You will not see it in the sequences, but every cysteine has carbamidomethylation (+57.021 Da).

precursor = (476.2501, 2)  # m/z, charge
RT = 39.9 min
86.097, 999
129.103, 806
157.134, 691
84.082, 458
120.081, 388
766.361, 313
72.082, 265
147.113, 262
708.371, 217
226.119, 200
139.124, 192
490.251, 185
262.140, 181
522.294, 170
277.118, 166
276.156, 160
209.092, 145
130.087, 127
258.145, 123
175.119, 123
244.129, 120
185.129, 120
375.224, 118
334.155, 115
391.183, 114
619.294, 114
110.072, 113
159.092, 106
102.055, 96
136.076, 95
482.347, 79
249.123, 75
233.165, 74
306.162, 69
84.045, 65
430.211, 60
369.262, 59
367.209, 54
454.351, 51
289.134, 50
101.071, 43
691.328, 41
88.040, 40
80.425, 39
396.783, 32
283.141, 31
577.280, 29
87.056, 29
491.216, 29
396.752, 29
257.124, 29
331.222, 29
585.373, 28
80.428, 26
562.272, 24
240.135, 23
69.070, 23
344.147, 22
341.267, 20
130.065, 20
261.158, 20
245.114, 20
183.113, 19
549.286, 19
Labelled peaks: 86.097 (Imm-L/I) | 129.103 (y1-H2O) | 84.082 (Imm-K-NH3) | 120.081 (Imm-F) | 147.113 (y1) | 708.371 (y5) | 226.119 (b2-H2O) | 262.140 (y2) | 522.294 (y4) | 130.087 (y1-NH3) | 244.129 (b2) | 375.224 (y3) | 159.092 (Imm-W) | 430.211 (b3) | 88.040 (a1) | 577.280 (b4) | 245.114 (y2-NH3) | 549.286 (a4)
What it could be:
1. DKWFIDK | very high
PTMs: none; Intensity explained: 50%; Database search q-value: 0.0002

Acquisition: The biological source of the sample is Schistosoma mansoni. Peptides were generated by digestion with trypsin.